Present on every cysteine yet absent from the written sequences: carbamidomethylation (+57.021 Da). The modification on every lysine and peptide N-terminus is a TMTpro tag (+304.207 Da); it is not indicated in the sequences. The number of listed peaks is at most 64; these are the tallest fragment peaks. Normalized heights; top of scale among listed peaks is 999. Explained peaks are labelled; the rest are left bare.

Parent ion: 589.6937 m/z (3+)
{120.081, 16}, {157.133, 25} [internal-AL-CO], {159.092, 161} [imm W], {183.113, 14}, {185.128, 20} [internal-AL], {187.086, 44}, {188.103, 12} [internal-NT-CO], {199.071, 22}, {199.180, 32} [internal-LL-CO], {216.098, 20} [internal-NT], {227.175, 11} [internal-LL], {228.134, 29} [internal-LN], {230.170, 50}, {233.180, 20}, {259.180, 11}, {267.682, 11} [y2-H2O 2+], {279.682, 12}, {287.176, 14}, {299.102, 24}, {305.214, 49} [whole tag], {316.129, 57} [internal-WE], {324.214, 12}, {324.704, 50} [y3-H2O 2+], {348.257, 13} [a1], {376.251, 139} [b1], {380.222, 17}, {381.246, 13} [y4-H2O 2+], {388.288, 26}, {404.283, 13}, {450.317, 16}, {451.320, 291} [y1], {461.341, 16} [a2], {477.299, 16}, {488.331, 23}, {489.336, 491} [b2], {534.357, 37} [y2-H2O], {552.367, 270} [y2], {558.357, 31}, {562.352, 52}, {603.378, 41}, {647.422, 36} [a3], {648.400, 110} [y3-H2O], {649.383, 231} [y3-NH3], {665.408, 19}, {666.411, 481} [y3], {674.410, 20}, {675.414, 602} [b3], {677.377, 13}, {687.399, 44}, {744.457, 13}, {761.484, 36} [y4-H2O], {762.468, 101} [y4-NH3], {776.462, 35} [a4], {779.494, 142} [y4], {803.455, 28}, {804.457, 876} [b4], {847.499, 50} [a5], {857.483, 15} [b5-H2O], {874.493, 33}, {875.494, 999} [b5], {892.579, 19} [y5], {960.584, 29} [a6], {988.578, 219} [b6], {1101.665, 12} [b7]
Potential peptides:
- ALWEALLNTK, 99%
Mods: only the fixed ones; Molecular formula: C70[13C]14H137N15[15N]4O21; Theoretical neutral mass: 1766.0588 Da; Precursor mass error: +0.3 ppm; Intensity explained: 90%; Cleavages seen: 9 of 9; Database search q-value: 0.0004; Observed mass: 1766.059 Da; Order taken from the database: none

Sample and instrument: Sampled organism(s): Rattus norvegicus. Recorded for this sample: material: hippocampus; time: young adult (8 weeks old at start); tmt mix: ethanol gavage and water gavage rats; fraction: 23. Enzyme: trypsin. The mass spectrometer was Q Exactive HF.